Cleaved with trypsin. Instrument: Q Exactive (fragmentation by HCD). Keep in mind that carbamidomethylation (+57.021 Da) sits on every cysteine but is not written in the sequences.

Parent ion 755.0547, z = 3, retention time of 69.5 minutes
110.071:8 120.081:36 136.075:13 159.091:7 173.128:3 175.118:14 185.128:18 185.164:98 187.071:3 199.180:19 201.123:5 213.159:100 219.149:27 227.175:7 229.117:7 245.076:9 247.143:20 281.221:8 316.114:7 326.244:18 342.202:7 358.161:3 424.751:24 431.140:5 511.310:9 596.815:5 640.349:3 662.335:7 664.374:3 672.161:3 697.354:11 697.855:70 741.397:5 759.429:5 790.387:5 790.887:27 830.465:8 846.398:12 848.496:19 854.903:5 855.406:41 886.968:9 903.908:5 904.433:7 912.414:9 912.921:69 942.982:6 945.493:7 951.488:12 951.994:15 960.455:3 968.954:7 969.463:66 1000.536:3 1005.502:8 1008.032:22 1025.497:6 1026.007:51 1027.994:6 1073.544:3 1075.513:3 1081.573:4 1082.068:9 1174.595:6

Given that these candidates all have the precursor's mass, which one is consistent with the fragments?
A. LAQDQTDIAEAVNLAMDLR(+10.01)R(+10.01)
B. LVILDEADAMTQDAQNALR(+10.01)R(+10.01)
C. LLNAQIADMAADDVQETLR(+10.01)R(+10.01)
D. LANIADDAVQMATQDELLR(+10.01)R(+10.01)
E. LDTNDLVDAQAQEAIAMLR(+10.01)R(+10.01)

Choose B, LVILDEADAMTQDAQNALR(+10.01)R(+10.01).

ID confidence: probable
Annotation:
  185.13 y1
  185.16 a2
  187.07 AD internal
  199.18 IL-CO internal
  201.12 LD-CO internal
  213.16 b2
  227.18 IL internal
  229.12 LD internal
  245.08 DE internal
  316.11 DEA internal
  326.24 b3
  342.20 ILD internal
  358.16 LDE internal
  424.75 y7++
  431.14 DEAD internal
  596.82 y10++
  662.34 y11++
  697.86 y12++
  790.89 y14++
  846.40 y15-H2O++
  848.50 y7
  855.41 y15++
  903.91 y16-H2O++
  912.92 y16++
  960.46 y17-H2O++
  969.46 y17++
  1026.01 y18++